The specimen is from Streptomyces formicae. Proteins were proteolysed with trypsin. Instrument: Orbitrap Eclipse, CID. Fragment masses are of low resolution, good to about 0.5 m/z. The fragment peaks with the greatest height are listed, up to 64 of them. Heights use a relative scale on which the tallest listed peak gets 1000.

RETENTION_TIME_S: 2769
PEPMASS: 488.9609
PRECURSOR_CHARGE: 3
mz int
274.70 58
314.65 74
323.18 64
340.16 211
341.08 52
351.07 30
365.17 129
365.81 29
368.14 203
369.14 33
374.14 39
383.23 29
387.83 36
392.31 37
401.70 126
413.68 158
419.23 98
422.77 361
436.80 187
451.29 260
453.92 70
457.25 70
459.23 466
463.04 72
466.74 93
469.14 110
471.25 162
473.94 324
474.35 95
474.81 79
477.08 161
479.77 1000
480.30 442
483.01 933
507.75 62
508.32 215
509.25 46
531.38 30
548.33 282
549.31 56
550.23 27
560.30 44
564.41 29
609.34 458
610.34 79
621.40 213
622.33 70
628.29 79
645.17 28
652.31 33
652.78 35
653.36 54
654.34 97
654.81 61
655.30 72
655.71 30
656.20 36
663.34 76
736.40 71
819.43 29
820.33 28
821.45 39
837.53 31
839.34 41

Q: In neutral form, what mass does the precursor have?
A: Using (m/z − 1.00728) × 3, the mass is 1463.861 Da.

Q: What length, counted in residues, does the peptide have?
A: Peptide length = 8 residues.

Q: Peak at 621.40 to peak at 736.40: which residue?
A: Measured gap 115.00 versus residue mass 115.03: a match to aspartate (D).

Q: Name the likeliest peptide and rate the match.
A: (tmtpro)-SVHTDGLK(tmtpro) [0.99]

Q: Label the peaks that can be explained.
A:
365.17  b4++
392.31  b1+
413.68  b5-H2O++
419.23  y5++
422.77  b5++
451.29  y1+ or b6++
483.01  precursor-H2O+++
564.41  y2+
621.40  y3+
622.33  y3+ 13C
628.29  b3+
736.40  y4+
837.53  y5+